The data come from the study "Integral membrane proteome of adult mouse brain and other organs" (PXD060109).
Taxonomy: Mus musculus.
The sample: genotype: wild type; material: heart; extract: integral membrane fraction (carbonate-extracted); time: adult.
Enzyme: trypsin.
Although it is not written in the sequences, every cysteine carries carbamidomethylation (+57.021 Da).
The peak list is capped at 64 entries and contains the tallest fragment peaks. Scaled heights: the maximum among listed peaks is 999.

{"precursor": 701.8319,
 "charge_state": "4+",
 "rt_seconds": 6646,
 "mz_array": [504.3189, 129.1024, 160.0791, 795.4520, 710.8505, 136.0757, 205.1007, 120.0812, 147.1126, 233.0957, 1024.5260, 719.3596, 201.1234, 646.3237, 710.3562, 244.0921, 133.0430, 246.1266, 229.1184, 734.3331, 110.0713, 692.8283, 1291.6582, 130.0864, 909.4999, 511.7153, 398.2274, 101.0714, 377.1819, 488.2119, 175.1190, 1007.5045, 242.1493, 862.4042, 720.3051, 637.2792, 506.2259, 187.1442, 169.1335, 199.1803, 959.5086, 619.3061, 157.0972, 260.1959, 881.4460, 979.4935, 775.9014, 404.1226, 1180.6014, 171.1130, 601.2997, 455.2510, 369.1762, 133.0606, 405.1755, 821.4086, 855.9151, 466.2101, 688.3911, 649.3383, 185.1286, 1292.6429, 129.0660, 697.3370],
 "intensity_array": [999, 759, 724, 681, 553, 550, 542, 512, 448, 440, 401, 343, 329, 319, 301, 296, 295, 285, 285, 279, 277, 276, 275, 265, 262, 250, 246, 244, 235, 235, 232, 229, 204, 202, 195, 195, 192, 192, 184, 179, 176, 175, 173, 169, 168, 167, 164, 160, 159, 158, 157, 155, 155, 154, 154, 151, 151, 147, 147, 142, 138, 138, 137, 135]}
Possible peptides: {"MTPSGYTLDQCIQT[Formyl]GVDNPGHPFIK": 0.40, "something else": 0.60}
Precursor neutral mass: 2803.298 Da
Annotation: imm Q 101.0714; imm H 110.0713; imm F 120.0812; y1-H2O+ 129.1024; y1-NH3+ 130.0864; imm C(cam) 133.0430; imm Y 136.0757; y1+ 147.1126; int(GV) 157.0972; int(LD-CO) 201.1234; a2+ 205.1007; int(LD) 229.1184; b2+ 233.0957; int(IQ) 242.1493; int(DQ) 244.0921; y2+ 260.1959; y7++ 398.2274; int(DQC) 404.1226; int(PSGY) 405.1755; y8++ 455.2510; y4+ 504.3189; int(PSGYT) 506.2259; int(PSGYTL) 619.3061; y12-H2O++ 646.3237; prec-H2O++++ 697.3370; y13-H2O++ 710.3562; y13-NH3++ 710.8505; y13++ 719.3596; b7-H2O+ 720.3051; y14++ 775.9014; y7+ 795.4520; y15++ 855.9151; y8+ 909.4999; y9-NH3+ 1007.5045; y9+ 1024.5260; y11+ 1180.6014; y12-H2O+ 1291.6582